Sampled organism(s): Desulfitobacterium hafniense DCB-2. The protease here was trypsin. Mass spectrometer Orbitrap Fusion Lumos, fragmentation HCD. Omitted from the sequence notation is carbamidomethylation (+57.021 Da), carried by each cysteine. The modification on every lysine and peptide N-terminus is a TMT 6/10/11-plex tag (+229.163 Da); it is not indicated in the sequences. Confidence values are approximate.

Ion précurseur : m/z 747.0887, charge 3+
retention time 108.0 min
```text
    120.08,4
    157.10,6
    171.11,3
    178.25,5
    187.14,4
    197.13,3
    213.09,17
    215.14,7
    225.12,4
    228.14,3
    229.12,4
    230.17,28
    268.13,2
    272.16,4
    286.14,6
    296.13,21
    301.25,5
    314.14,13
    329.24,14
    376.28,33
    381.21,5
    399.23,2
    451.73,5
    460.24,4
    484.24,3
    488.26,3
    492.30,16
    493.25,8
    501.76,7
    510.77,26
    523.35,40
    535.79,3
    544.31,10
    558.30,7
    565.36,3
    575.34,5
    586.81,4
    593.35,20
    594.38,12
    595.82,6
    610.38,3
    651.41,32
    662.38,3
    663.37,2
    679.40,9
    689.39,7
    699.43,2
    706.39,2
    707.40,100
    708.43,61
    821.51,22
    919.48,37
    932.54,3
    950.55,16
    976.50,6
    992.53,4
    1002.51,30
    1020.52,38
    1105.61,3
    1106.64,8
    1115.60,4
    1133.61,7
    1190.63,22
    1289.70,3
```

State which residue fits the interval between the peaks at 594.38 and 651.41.
The gap amounts to 57.03; the matching residue is glycine (G) at residue mass 57.02.

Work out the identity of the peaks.
  376.28 y1 +K
  523.35 y2 +F
  594.38 y3 +A
  651.41 y4 +G
  708.43 y5 +G
  821.51 y6 +L
  950.55 y7 +E
  1106.64 y9 +GV
  329.24 b1 +V
  492.30 b2 +Y
  593.35 b3 +T
  707.40 b4 +N
  919.48 b6 +PD
  1020.52 b7 +T
  1133.61 b8 +I
  1190.63 b9 +G
  1289.70 b10 +V
  932.54 y7-18
  575.34 b3-18
  689.39 b4-18
  1002.51 b7-18
  1115.60 b8-18
  301.25 a1
  565.36 a3
  679.40 a4
  992.53 a7
  1105.61 a8
  157.10 GV internal
  171.11 IG internal
  187.14 TI-28 internal
  197.13 TI-18 internal
  213.09 PD internal
  215.14 TI internal
  228.14 LGG internal
  229.12 VE internal
  268.13 GVE-18 internal
  272.16 TIG internal
  286.14 GVE internal
  296.13 PDT-18 internal
  314.14 PDT internal
  399.23 IGVE internal
  484.24 PDTIG internal
  120.08 Imm-F
  230.17 whole tag

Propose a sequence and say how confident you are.
VYTNPDTIGVELGGAFK
Conf.: confident, 99%
Competing matches: none

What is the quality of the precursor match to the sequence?
By calculation the m/z is 747.0840, which means an error of +6.3 ppm.

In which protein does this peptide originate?
Glycerol-3-phosphate dehydrogenase [NAD(P)+] (gpsA, Q24VA4), residues 172 to 188.

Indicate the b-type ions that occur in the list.
b1, b2, b3, b4, b6, b7, b8, b9 and b10.

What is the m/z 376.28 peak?
Ion: y1. m/z: 376.28. Corresponds to the last residue (K), charge 1+.